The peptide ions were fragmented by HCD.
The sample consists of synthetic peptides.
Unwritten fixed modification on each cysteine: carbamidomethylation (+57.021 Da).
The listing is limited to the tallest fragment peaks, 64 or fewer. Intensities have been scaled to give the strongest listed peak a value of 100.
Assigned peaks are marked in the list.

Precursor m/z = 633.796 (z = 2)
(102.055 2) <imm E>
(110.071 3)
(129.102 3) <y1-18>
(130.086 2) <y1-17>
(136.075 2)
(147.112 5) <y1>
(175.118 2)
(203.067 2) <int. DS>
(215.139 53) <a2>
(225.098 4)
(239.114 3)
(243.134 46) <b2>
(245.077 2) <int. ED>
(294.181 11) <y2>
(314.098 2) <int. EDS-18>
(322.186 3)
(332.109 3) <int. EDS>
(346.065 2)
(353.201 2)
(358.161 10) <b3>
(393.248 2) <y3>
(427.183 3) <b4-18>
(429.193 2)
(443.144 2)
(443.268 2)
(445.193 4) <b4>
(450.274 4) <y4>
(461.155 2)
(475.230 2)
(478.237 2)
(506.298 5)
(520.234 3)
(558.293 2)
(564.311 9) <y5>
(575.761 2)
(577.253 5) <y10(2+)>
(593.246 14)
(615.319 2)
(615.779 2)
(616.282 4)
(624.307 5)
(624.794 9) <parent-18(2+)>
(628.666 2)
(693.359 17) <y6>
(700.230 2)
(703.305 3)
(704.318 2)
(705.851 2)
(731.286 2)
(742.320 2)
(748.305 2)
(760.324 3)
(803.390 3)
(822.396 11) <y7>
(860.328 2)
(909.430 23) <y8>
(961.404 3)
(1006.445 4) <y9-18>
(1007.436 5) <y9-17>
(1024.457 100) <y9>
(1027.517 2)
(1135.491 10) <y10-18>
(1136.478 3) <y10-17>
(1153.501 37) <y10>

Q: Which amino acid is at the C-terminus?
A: K (lysine).

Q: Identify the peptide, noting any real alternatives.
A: IEDSEENGVFK
ID confidence: almost certain

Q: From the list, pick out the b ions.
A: b2, b3 and b4.

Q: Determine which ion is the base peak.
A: m/z 1024.457 corresponds to y9, i.e. the last 9 residues (DSEENGVFK), charge 1+.